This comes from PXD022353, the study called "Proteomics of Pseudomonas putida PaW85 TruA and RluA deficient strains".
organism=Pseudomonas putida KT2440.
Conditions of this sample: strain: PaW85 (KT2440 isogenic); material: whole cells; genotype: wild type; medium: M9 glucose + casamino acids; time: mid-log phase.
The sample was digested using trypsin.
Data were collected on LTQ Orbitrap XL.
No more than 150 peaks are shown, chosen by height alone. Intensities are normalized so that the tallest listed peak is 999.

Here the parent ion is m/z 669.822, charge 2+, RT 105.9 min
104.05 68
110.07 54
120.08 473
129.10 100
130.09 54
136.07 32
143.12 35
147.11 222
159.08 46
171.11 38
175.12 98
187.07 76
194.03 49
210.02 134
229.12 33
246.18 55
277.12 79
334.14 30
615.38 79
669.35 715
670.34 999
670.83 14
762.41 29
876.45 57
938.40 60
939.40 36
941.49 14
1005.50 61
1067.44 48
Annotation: {"147.11": "y1 +K", "246.18": "y2 +V", "615.38": "y6", "762.41": "y7 +M(ox)", "876.45": "y8 +N", "1005.50": "y9 +E", "187.07": "b2 +DA", "334.14": "b3 +F", "129.10": "y1-H2O", "130.09": "y1-NH3", "159.08": "a2", "277.12": "int(FE)", "104.05": "immonium M", "120.08": "immonium F"}
Proposed sequence: DAFENM(ox)GAQLVK - 99%
Formula: C57H91N15O20S | Theoretical neutral mass: 1337.6286 Da | Share of listed intensity explained: 38% | Protein match: Chaperonin GroEL (groEL, Q88N55) | Location: 64-75 | Precursor neutral mass: 1337.629 Da | Residues the ladder does not order: D1-A2, G7-L10